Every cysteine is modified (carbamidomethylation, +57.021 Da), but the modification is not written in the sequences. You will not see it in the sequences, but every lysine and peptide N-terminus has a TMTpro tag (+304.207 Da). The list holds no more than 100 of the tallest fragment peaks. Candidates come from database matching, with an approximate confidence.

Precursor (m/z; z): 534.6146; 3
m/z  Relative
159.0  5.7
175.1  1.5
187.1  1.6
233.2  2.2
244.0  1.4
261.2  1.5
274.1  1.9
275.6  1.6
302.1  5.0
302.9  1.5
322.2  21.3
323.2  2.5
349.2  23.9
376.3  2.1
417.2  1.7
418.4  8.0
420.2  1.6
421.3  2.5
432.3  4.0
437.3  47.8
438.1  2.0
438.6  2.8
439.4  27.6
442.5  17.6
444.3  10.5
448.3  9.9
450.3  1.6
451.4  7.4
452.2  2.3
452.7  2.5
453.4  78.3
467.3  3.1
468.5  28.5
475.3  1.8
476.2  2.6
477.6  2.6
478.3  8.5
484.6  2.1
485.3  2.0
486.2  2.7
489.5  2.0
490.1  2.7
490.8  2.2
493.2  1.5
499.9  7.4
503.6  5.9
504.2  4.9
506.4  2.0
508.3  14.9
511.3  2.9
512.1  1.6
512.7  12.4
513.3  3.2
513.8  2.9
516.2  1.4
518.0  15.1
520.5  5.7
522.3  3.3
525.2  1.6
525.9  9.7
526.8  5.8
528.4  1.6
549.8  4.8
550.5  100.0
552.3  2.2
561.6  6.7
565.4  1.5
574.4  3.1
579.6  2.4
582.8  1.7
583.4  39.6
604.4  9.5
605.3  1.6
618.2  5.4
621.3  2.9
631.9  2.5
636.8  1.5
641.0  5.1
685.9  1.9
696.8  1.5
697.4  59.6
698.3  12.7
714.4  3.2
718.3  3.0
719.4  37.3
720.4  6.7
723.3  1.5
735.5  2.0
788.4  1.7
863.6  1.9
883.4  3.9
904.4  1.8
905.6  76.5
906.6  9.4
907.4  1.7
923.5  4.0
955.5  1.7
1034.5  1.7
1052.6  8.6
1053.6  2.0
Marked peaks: 322.2 (y2 +FR), 437.3 (y3 +D), 550.5 (y4 +L), 697.4 (y5 +F), 349.2 (y5 2+), 883.4 (y6 +W), 442.5 (y6 2+), 499.9 (y7 2+ +D), 418.4 (b1 +I), 604.4 (b3 +GE), 719.4 (b4 +D), 905.6 (b5 +W), 453.4 (b5 2+), 1052.6 (b6 +F), 583.4 (b7 2+ +L), 641.0 (b8 2+ +D), 714.4 (b9 2+ +F), 444.3 (b5-H2O 2+), 518.0 (b6-H2O 2+), 438.1 (y3 iso1), 605.3 (b3 iso1), 698.3 (y5 iso1), 720.4 (b4 iso1), 906.6 (b5 iso1), 1053.6 (b6 iso1)
Hits:
1) IGEDWFLDFR, high, 99%
Elemental formula: C70[13C]7H109N15[15N]2O20
Calculated monoisotopic mass: 1600.8210 Da
Intensity explained: 67%
Protein match: Rhodopsin kinase GRK1 (Grk1, Q9WVL4)
Protein positions: 185-194
Neutral mass: 1600.822 Da

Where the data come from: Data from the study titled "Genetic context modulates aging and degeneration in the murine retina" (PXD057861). The sample is from Mus musculus. Experimental condition: material: retina; mixed conditions: nine mouse strains at 4, 12 and 18 months, both sexes, plus pooled carrier channel. Protein digestion was performed with trypsin. These are CID spectra acquired on Orbitrap Eclipse. Low-resolution MS/MS; allow 0.5 m/z on fragment masses.